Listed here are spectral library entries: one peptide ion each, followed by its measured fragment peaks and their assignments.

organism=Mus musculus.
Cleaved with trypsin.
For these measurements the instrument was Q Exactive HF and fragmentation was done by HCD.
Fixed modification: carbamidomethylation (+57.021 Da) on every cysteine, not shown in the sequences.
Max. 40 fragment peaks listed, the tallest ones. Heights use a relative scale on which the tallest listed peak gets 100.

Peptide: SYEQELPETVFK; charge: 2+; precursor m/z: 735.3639
110.072	10	?
120.081	17	imm F
129.066	16	?
129.103	36	y1-H2O+
130.087	7	y1-NH3+
136.076	35	imm Y
143.118	11	?
147.077	6	?
147.113	13	y1+
157.134	9	?
173.129	34	int TV-CO
175.119	13	?
178.087	7	?
185.129	6	?
199.108	7	int PE-CO
201.124	12	int TV
212.103	6	?
223.108	100	a2+
226.119	7	?
227.103	15	int PE
240.098	25	int EQ-H2O
241.082	8	?
244.166	7	?
251.103	23	b2+
258.109	14	int EQ
258.145	10	?
294.182	18	y2+
303.308	7	?
310.140	20	int PET-H2O
328.151	19	int PET
369.142	15	?
380.147	6	b3+
393.250	7	y3+
409.209	10	?
427.221	11	int PETV
494.298	16	y4+
720.394	48	y6+
777.339	7	?
833.479	13	y7+
962.519	8	y8+
Confidence: confident, 99%